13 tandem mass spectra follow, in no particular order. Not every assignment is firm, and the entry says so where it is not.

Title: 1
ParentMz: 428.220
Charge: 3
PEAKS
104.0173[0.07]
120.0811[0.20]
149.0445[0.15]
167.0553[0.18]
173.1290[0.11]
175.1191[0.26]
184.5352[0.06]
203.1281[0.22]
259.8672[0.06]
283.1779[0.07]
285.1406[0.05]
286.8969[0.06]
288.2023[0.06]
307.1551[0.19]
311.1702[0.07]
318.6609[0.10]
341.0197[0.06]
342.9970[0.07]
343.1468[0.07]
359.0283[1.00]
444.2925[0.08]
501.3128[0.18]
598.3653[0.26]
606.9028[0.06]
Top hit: LKYENEM(ox)ALR 0.90
Matched peaks:
175.1191,y1
203.1281,b3 2+
288.2023,y2

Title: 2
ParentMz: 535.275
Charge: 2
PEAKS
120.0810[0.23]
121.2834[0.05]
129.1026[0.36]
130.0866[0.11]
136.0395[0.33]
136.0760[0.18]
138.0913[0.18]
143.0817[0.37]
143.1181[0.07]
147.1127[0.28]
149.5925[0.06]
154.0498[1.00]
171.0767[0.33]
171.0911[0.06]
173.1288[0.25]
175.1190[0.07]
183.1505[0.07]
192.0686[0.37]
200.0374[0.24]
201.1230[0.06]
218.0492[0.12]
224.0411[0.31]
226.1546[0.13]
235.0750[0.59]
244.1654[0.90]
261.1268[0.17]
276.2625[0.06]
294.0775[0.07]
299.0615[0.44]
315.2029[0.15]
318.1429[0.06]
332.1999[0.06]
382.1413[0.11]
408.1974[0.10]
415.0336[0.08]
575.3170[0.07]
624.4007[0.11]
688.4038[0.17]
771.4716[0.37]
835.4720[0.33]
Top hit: SM(ox)FLM(ox)LAPK 0.99
Matched peaks:
120.0810,imm(F)
129.1026,y1-H2O
130.0866,y1-NH3
147.1127,y1
171.0767,b2-CH4SO
226.1546,y2-H2O
235.0750,b2
244.1654,y2
315.2029,y3
318.1429,b3-CH4SO
382.1413,b3
408.1974,int. M(ox)FL
575.3170,y5
688.4038,y6
771.4716,y7-CH4SO
835.4720,y7

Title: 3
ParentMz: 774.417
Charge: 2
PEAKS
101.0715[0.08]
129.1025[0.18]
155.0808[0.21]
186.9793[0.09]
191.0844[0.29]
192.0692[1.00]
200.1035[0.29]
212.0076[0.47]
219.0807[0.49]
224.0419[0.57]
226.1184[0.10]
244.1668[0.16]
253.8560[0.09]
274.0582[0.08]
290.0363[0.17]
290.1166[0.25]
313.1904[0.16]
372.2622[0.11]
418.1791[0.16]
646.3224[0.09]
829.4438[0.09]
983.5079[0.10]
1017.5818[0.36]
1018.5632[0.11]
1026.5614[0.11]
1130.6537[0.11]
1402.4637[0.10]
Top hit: M(ox)AAQIGAQFLEKPK 0.90
Matched peaks:
101.0715,imm(Q)
129.1025,y1-H2O
155.0808,b2-CH4SO
191.0844,a2
219.0807,b2
226.1184,b3-CH4SO
244.1668,y2
290.1166,b3
313.1904,int. AQI
372.2622,y3
418.1791,b4
1017.5818,y9
1130.6537,y10

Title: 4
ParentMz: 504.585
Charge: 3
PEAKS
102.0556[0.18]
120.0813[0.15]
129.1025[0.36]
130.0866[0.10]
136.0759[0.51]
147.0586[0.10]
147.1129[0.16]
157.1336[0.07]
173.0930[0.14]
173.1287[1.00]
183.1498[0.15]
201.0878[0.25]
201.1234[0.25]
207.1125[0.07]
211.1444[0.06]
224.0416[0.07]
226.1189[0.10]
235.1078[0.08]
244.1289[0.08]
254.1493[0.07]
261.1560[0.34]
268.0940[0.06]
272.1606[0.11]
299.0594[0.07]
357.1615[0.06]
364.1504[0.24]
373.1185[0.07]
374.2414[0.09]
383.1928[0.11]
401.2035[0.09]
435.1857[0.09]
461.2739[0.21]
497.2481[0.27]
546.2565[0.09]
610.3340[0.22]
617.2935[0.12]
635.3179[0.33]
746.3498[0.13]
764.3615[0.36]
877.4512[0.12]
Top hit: SIAEYAIEC[+71.0371]SLNK 0.90
Matched peaks:
102.0556,imm(E)
129.1025,y1-H2O
130.0866,y1-NH3
136.0759,imm(Y)
147.1129,y1
173.0930,int. AE-CO
173.1287,a2
201.0878,int. AE
201.1234,b2
207.1125,int. YA-CO
235.1078,int. YA
244.1289,y2-NH3
254.1493,b3-H2O
261.1560,y2
272.1606,b3
364.1504,int. AEY
374.2414,y3
383.1928,b4-H2O
401.2035,b4
435.1857,int. AEYA
461.2739,y4
546.2565,b5-H2O
617.2935,b6-H2O
635.3179,y5
746.3498,y6-H2O
764.3615,y6
877.4512,y7

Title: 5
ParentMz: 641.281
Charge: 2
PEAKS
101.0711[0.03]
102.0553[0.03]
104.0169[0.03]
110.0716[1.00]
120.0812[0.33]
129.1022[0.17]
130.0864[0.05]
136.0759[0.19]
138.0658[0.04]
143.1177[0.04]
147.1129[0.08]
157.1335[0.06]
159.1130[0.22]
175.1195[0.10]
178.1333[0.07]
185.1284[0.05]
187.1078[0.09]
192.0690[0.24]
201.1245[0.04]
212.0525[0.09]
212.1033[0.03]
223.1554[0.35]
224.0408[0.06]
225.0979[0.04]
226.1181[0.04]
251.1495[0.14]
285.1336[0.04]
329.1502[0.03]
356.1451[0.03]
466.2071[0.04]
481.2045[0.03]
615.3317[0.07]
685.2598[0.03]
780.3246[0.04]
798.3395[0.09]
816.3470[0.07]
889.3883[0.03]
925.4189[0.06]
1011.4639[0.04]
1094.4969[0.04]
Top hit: QTYFSMDYAR 0.60
Matched peaks:
101.0711,a1
120.0812,imm(F)
136.0759,imm(Y)
175.1195,y1
212.1033,b2-H2O
889.3883,y7

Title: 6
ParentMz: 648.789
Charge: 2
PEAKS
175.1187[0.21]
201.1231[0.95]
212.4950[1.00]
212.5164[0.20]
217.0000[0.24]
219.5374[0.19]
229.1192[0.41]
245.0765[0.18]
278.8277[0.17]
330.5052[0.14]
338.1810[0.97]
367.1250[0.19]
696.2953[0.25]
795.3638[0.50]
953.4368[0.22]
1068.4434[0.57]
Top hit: VEDGTVQDDYR 0.99
Matched peaks:
175.1187,y1
201.1231,a2
229.1192,b2
245.0765,int. ED
338.1810,y2
696.2953,y5
795.3638,y6
953.4368,y8
1068.4434,y9

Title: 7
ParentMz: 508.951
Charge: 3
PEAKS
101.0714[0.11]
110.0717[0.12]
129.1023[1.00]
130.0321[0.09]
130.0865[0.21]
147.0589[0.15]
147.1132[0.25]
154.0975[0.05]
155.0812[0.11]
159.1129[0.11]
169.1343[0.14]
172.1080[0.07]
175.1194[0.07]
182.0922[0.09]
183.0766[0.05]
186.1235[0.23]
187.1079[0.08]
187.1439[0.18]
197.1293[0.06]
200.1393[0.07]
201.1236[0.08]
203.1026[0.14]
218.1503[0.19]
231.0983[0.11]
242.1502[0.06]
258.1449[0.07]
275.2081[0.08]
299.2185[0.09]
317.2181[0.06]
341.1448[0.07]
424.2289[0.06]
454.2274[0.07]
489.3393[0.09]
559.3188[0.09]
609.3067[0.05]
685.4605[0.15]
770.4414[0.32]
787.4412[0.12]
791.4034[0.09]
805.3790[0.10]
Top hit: LMHQVGC[+71.0371]PVTIKK 0.90
Matched peaks:
101.0714,imm(Q)
110.0717,imm(H)
129.1023,y1-H2O
130.0865,y1-NH3
147.1132,y1
275.2081,y2
489.3393,y4
685.4605,y6

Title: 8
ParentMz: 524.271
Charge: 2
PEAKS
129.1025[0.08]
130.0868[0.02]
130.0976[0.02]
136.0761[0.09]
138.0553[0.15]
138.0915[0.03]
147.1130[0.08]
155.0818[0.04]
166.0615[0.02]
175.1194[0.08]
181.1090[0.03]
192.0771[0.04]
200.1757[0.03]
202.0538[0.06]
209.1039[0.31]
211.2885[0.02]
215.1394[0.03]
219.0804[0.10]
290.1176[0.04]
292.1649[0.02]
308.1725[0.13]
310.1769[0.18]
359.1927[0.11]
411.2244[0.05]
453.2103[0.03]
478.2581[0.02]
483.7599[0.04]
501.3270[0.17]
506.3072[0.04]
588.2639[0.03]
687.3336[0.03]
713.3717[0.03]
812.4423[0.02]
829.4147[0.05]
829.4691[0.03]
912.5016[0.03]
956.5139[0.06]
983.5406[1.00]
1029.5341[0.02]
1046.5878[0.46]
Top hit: AM(ox)VNDIGRR 0.90
Matched peaks:
155.0818,b2-CH4SO
175.1194,y1
219.0804,b2
501.3270,y4
713.3717,y6-NH3
812.4423,y7-NH3
829.4691,y7
912.5016,y8-CH4SO

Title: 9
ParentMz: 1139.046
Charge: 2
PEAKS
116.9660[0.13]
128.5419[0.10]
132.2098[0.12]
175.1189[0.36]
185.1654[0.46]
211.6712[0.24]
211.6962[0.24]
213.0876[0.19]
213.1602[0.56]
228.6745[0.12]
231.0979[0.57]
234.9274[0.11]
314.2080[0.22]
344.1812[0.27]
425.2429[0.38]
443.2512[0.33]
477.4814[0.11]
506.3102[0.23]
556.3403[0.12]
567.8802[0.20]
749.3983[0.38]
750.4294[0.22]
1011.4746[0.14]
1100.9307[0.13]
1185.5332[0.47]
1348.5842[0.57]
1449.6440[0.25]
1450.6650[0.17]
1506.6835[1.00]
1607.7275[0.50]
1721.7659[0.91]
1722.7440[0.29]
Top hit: LVTEINTGTYC[+71.0371]FDNEALFR 0.90
Matched peaks:
175.1189,y1
185.1654,a2
213.0876,int. TE-H2O
213.1602,b2
231.0979,int. TE
314.2080,b3
344.1812,int. TEI
425.2429,b4-H2O
443.2512,b4
506.3102,y4
556.3403,b5
749.3983,y6
1011.4746,y8
1185.5332,y9
1348.5842,y10
1449.6440,y11
1506.6835,y12
1607.7275,y13
1721.7659,y14

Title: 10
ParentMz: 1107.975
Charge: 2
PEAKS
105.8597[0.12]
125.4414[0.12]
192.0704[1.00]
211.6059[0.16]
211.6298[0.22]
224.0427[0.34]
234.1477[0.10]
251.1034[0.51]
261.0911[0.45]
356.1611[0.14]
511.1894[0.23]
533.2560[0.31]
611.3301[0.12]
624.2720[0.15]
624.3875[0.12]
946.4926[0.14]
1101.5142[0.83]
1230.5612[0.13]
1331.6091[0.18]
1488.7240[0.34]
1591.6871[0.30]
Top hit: SYMELMETEPDIQDSPDSK 0.90
Matched peaks:
234.1477,y2
251.1034,b2
261.0911,int. ME
511.1894,b4
533.2560,y5
624.2720,b5
1101.5142,y10
1230.5612,y11
1331.6091,y12
1591.6871,y14

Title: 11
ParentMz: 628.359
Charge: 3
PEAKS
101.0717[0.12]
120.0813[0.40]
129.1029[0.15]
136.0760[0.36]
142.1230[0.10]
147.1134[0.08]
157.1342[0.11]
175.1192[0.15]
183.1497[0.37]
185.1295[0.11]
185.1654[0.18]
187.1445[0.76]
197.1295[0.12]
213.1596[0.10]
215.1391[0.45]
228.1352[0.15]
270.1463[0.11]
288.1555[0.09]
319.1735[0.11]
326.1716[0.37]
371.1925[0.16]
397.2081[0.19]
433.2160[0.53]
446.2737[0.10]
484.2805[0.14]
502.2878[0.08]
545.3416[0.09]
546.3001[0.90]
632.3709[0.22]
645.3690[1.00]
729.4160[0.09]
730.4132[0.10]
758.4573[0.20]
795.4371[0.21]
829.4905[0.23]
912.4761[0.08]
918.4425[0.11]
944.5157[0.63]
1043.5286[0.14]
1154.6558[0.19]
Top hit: LTSSIVQPIDAIVLNSGR 0.99
Matched peaks:
101.0717,imm(Q)
157.1342,int. AI-CO
175.1192,y1
185.1295,int. AI
185.1654,int. IV-CO
187.1445,a2
197.1295,b2-H2O
213.1596,int. IV
215.1391,b2
228.1352,int. VQ
270.1463,int. SSI-H2O
288.1555,int. SSI
319.1735,y3
326.1716,int. PID
371.1925,b4-H2O
397.2081,int. PIDA
433.2160,y4
484.2805,b5-H2O
502.2878,b5
546.3001,y5
645.3690,y6
729.4160,b7
758.4573,y7
829.4905,y8
944.5157,y9
1154.6558,y11

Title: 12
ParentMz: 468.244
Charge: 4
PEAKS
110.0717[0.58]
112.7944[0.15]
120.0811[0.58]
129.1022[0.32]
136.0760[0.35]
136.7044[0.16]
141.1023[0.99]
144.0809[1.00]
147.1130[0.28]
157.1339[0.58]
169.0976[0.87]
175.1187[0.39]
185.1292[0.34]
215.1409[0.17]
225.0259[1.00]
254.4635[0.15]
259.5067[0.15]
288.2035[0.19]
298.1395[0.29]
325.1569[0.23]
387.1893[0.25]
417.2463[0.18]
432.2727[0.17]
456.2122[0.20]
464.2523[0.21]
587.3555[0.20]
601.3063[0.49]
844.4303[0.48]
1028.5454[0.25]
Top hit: TGIDC[+71.0371]LAPALGSVHGPYK 0.90
Matched peaks:
110.0717,imm(H)
129.1022,y1-H2O
136.0760,imm(Y)
147.1130,y1
387.1893,b4
464.2523,y4
601.3063,y5
844.4303,y8
1028.5454,y10

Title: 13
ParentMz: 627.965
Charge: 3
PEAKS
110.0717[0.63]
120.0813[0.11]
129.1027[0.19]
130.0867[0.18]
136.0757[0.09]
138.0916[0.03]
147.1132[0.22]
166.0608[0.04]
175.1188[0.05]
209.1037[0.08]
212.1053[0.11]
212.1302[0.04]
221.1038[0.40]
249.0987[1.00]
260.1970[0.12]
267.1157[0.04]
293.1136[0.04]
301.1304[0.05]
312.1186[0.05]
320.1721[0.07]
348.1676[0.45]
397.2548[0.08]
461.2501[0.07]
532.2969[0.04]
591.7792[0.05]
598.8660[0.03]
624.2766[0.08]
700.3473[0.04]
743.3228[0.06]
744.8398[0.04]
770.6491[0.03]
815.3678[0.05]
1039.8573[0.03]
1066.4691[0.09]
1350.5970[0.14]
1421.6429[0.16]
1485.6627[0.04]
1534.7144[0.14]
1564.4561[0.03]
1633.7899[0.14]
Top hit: [-17.0265]-QHVLAHFNHDC[+71.0371]EHLK 0.90
Matched peaks:
110.0717,imm(H)
120.0813,imm(F)
129.1027,y1-H2O
130.0867,y1-NH3
147.1132,y1
209.1037,int. AH
221.1038,a2
249.0987,b2
260.1970,y2
320.1721,a3
348.1676,b3
397.2548,y3
461.2501,b4
532.2969,b5
591.7792,b10 2+
700.3473,y5
743.3228,b12 2+
815.3678,y6
1066.4691,y8
1350.5970,y10
1421.6429,y11
1534.7144,y12
1633.7899,y13

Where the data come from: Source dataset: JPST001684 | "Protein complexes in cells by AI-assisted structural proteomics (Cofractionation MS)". The biological source of the sample is Bacillus subtilis subsp. subtilis str. 168. Proteolytic enzyme: trypsin. Instrument: Q Exactive.